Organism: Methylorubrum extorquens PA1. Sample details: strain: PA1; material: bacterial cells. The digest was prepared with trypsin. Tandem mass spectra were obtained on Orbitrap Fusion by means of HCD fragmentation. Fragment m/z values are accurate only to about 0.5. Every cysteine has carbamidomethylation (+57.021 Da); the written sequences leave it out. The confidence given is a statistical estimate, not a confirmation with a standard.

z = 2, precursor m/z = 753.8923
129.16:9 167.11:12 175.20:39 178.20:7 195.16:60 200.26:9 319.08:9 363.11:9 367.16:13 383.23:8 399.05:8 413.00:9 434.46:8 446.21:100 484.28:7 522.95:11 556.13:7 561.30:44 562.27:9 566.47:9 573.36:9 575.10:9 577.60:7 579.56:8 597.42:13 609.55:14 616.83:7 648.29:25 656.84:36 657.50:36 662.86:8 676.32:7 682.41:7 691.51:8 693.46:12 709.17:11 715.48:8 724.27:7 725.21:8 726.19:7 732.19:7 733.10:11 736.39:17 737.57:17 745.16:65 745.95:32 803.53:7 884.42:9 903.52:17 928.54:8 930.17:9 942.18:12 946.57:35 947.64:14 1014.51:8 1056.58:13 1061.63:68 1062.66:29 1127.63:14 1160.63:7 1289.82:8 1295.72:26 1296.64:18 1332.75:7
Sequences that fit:
1) GHPAAQLRDDALSR	99%
Elemental formula: C62H103N23O21; Calculated mass: 1505.7699 Da; Explained intensity: 57%; Bonds covered: 7 of 13; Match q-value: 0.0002; From protein: Phosphomethylpyrimidine synthase (thiC, A0AAX3WLL3); Residues the ladder does not order: G1-H2, P3-A4, Q6-R8, A11-S13
Assigned peaks:
y4 446.21
b10 1061.63
prec-H2O++ 745.16
b2 195.16
y5 561.30
y1 175.20
y12++ 656.84
b9 946.57
b10 M+1 1062.66
y12-NH3 1295.72
y12-NH3 M+1 1296.64
b9 M+1 947.64
y10-NH3 1127.63
y9-NH3 1056.58
a2 167.11
b4 363.11
b5 434.46
y6 676.32
b2-NH3 178.20
b13 1332.75
a8 803.53